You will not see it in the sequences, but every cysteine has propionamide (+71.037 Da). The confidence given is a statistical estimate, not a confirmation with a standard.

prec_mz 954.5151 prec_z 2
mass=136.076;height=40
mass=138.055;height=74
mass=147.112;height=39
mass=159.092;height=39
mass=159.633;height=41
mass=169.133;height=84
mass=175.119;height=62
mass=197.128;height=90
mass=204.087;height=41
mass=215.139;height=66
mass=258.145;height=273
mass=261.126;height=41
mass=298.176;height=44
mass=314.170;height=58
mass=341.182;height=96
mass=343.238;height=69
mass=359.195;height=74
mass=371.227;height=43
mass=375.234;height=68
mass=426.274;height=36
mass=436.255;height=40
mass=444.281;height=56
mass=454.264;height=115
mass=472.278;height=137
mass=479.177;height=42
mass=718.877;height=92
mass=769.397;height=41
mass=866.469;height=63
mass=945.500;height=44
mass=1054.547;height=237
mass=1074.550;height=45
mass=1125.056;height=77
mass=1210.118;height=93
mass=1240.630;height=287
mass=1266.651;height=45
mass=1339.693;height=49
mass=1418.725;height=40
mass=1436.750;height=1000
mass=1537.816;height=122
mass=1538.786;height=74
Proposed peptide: SGLLTPVWTSYQSILSR - 99%
PTMs: none
Calculated mass: 1907.0153 Da
Error: +0.2 ppm
Intensity explained: 76%
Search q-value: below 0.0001
Measured neutral mass: 1907.016 Da
Order taken from the database: S1-L3, T9-S10, Y11-I14, L15-S16
Labelled peaks:
175.12: y1 +R
375.23: y3 +LS
866.47: y7
1054.55: y9 +TS
1240.63: y10 +W
1339.69: y11 +V
1436.75: y12 +P
718.88: y12 2+
1537.82: y13 +T
769.40: y13 2+
258.15: b3 +SGL
371.23: b4 +L
472.28: b5 +T
1418.73: y12-H2O
454.26: b5-H2O
444.28: a5
945.50: p-H2O 2+
169.13: int(PV-CO)
197.13: int(PV)
215.14: int(LT)
298.18: int(TPV)
136.08: imm. Y
159.09: imm. W

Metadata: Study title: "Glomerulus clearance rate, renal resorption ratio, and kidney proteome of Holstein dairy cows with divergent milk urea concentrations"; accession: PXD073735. Species: Bos taurus. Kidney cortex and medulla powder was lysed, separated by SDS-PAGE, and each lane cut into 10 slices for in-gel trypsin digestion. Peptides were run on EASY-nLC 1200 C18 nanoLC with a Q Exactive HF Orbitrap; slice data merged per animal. Experimental condition: strain: German Holstein; material: kidney cortex and medulla; medium: total mixed ration, 15% crude protein. The peptides come from proteins digested with trypsin. Source instrument: Q Exactive HF.